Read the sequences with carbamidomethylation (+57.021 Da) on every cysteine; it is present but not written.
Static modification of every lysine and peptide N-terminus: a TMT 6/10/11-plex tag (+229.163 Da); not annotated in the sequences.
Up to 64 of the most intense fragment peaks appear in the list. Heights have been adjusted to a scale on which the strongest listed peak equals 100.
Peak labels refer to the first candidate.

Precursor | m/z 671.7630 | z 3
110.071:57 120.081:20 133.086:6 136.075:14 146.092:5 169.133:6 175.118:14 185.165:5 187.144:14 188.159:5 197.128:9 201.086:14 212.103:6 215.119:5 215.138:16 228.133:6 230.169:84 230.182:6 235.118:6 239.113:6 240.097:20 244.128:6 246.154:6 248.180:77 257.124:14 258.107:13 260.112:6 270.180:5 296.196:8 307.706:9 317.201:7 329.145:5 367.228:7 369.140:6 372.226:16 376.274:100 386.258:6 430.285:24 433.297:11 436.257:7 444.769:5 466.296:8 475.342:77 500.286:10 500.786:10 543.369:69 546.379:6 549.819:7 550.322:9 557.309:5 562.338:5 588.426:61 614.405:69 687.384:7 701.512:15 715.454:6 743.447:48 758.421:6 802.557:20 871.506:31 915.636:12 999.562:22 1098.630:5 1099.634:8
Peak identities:
m/z 376.274: y1 +K
m/z 475.342: y2 +V
m/z 588.426: y3 +L
m/z 701.512: y4 +I
m/z 802.557: y5 +T
m/z 915.636: y6 +I
m/z 317.201: b1 +S
m/z 430.285: b2 +L
m/z 543.369: b3 +I
m/z 614.405: b4 +A
m/z 743.447: b5 +E
m/z 871.506: b6 +Q
m/z 999.562: b7 +Q
m/z 1098.630: b8 +V
m/z 715.454: a5
m/z 187.144: IT-CO internal
m/z 197.128: IT-H2O internal
m/z 201.086: AE internal
m/z 215.138: IT internal
m/z 228.133: QV internal
m/z 240.097: EQ-H2O internal
m/z 257.124: QQ internal
m/z 258.107: EQ internal
m/z 329.145: AEQ internal
m/z 230.169: intact tag
Peptide: SLIAEQQVITILVK, very high, 99%
Chemical formula: C87[13C]8H167N19[15N]2O25
Precursor error: +1.0 ppm
Matched intensity: 65%
Cleavages seen: 13 of 13
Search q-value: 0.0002
Observed mass: 2012.267 Da
Stretches of unproven order: none

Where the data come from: The enzyme used for digestion was trypsin.